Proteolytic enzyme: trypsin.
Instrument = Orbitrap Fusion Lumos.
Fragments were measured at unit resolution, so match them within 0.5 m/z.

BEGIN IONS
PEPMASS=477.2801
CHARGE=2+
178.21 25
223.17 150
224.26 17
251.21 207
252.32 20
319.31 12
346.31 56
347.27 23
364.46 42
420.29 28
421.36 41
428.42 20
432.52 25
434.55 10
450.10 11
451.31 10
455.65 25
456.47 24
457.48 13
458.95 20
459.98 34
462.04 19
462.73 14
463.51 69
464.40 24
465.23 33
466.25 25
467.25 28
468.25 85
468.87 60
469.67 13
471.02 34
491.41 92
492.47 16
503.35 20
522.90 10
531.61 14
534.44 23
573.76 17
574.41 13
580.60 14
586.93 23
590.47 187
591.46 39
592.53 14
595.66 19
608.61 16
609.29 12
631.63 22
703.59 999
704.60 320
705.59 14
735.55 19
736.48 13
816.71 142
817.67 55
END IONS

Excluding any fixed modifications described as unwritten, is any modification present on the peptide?
None.

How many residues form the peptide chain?
9 residues long.

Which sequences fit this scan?
#1 HILVATGSR (confident)

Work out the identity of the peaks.
y4: 420.29
y5: 491.41
y6: 590.47
y7: 703.59
y8: 816.71
b2: 251.21
b3: 364.46
b4: 463.51
b5: 534.44
b3-H2O: 346.31
a2: 223.17
precursor-H2O 2+: 468.25
b4 13C: 464.40
y5 13C: 492.47
y6 13C: 591.46
y7 13C: 704.60
y8 13C: 817.67

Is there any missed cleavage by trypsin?
None present.